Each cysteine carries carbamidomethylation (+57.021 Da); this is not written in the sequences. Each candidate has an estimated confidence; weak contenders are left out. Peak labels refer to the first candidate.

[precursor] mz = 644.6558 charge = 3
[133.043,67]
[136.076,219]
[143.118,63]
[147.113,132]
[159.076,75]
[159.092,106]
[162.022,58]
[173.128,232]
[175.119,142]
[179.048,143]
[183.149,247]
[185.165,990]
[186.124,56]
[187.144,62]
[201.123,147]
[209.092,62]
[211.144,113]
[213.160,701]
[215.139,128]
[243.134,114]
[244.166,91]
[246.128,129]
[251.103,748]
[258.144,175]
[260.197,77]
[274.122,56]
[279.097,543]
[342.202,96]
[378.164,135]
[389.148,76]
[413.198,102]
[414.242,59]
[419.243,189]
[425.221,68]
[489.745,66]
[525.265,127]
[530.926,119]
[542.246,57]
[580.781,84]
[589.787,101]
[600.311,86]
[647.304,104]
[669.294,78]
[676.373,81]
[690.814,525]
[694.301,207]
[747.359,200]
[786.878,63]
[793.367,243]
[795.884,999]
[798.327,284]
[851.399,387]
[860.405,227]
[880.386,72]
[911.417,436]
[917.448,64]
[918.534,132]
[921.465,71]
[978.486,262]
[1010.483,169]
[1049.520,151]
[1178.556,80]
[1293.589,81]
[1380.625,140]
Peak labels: y1 +R (175.119), y3 +ML (419.243), y5 +CD (694.301), y6 +V (793.367), y7 +K (921.465), y8 +G (978.486), y8^2 (489.745), y9 +A (1049.520), y9^2 (525.265), y10 +E (1178.556), y10^2 (589.787), y11 +D (1293.589), y11^2 (647.304), y12 +S (1380.625), y12^2 (690.814), y13^2 +L (747.359), y14^2 +P (795.884), y14^3 (530.926), y15^2 +E (860.405), b2 +VL (213.160), b3 +E (342.202), y10-18^2 (580.781), y14-18^2 (786.878), y15-18^2 (851.399), a2 (185.165), int. LS-28 (173.128), int. PL-28 (183.149), int. GK (186.124), int. LS (201.123), int. PL (211.144), int. LE-28 (215.139), int. LE (243.134), int. PLSDE (542.246), C(cam) immonium (133.043)
First choice: VLEPLSDEAGKVCDMLR (confidence 0.99)
Mods: only the fixed ones
Elemental formula: C81H138N22O28S2
Backbone bonds with an ion: 13 of 16
Protein: RNA-binding protein RO60 (NEMVEDRAFT_v1g199545, A7RN19)
Taxon: Nematostella vectensis
Observed mass: 1930.946 Da

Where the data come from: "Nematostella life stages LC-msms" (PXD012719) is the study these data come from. Sample: Nematostella vectensis. The peptides come from proteins digested with trypsin. Data were collected with HCD fragmentation on Q Exactive.